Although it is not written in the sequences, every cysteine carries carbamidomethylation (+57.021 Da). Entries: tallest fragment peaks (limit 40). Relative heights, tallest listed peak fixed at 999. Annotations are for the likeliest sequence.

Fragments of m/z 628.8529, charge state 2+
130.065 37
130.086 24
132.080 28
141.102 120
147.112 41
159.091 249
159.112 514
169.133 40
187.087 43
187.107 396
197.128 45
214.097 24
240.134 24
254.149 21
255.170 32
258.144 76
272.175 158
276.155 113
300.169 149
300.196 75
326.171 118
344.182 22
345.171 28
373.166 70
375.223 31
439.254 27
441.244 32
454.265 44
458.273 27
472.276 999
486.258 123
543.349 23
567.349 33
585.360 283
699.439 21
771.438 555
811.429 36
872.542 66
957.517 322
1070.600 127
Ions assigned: y1 147.112, y2 276.155, y3 375.223, y4 472.276, y5 585.360, y6 771.438, y7 957.517, y8 1070.600, b2 187.107, y1-NH3 130.086, y2-H2O 258.144, y4-H2O 454.265, y5-H2O 567.349, a2 159.112, int. PV-CO 169.133, int. PV 197.128, int. LW-CO 272.175, int. LW 300.169, int. PVE 326.171, int. WW-CO 345.171, int. WW 373.166, int. LPVE 439.254, W immonium 159.091
Ranked matches:
1. SVLWWLPVEK | 99%
Chemical formula: C63H93N13O14; Calculated monoisotopic mass: 1255.6965 Da; Precursor mass error: -4.2 ppm; Share of listed intensity explained: 85%; Bond coverage: 8 of 9; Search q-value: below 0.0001; Protein: Inactive C-alpha-formylglycine-generating enzyme 2 (SUMF2, Q8NBJ7); Residues: 114-123; Organism: Homo sapiens; Neutral mass: 1255.691 Da

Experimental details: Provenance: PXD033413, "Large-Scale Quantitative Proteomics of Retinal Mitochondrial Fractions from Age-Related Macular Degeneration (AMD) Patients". Sampled organism(s): Homo sapiens. Sample details: material: retinal pigment epithelium, organelle-enriched fraction; clinical group: early AMD (Minnesota Grading System stage 2). The digest was prepared with trypsin. Spectrometer: Orbitrap Fusion Lumos.